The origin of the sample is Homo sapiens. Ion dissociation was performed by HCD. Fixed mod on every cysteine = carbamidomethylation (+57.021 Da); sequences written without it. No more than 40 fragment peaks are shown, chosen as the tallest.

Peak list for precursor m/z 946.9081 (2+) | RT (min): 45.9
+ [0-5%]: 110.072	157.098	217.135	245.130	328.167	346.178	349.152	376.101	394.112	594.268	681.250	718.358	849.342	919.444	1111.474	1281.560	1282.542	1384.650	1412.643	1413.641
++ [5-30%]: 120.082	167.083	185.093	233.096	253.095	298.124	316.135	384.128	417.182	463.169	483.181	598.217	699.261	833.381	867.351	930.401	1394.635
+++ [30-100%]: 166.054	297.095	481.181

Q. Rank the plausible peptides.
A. TEDHDTPAPFTSIPSMM[Oxidation] (95%)

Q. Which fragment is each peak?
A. 110.072 -> immonium H, 120.082 -> immonium F, 157.098 -> internal-PS-28, 166.054 -> y_1, 167.083 -> internal-PS-18, 185.093 -> internal-PS, 217.135 -> internal-PF-28, 233.096 -> y_2-64, 245.130 -> internal-PF, 253.095 -> internal-DH, 297.095 -> y_2, 298.124 -> internal-PSM-18, 316.135 -> internal-PSM, 328.167 -> internal-PFT-18, 346.178 -> internal-PFT, 384.128 -> y_3, 417.182 -> y_4-64, 463.169 -> y_4-18, 481.181 -> y_4, 483.181 -> b_4, 594.268 -> y_5, 598.217 -> b_5, 681.250 -> b_6-18, 699.261 -> b_6, 849.342 -> b_8-18, 867.351 -> b_8, 1111.474 -> b_10, 1384.650 -> a_13, 1394.635 -> b_13-18, 1412.643 -> b_13, 1413.641 -> b_13+i

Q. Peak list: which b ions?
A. b4, b5, b6, b8, b10 and b13.

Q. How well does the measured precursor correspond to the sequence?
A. Compared with the calculated m/z (946.9057), the error amounts to +2.6 ppm.

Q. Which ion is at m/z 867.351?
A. At m/z 867.351 the ion is b_8, which denotes the first 8 residues (TEDHDTPA), charge 1+.

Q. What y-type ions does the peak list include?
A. y1, y2, y3, y4 and y5.